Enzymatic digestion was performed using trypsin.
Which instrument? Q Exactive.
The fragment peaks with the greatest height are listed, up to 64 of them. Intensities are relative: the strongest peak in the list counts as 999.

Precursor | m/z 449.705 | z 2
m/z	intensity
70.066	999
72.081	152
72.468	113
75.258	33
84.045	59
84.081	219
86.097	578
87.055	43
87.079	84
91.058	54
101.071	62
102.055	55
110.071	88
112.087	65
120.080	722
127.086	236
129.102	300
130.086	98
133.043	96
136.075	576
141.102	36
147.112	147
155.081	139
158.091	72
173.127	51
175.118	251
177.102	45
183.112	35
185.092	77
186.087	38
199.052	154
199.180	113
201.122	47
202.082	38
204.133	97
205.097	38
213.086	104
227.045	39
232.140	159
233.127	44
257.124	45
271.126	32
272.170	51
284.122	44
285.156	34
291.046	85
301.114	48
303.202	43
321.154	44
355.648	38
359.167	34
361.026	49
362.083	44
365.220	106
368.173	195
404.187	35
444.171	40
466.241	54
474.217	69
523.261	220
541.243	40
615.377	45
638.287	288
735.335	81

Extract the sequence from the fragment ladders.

Precursor m/z 449.705 at 2+ works out to 897.395 Da neutral mass.

y series read C-terminus first; origin at water plus a proton (19.018):
y1 175.118: +156.100 = R
y 466.241: +291.123 = maybe Q + Y; order not shown
y 523.261: +57.020 = G
y 638.287: +115.026 = D
y 735.335: +97.048 = P
The gap from the last y ion to the whole peptide (MH+) is 163.07, which corresponds to Y

So far the sequence reads YPDG[291.123]R, with masses in place of the unread parts.

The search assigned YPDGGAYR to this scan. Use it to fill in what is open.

291.123: GAY, 291.122 by calculation
The whole peptide comes to 897.398 Da, against 897.395 measured.

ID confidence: 99%
Assignments: [(70.066, "immonium P"), (136.075, "immonium Y"), (638.287, "y6"), (175.118, "y1"), (523.261, "y5"), (368.173, "y7²⁺"), (735.335, "y7"), (158.091, "y1-NH3"), (112.087, "immonium R-NH3"), (466.241, "y4"), (301.114, "int DGGA"), (233.127, "a2"), (321.154, "y2-NH3"), (186.087, "int GGA"), (359.167, "y7-H2O²⁺")]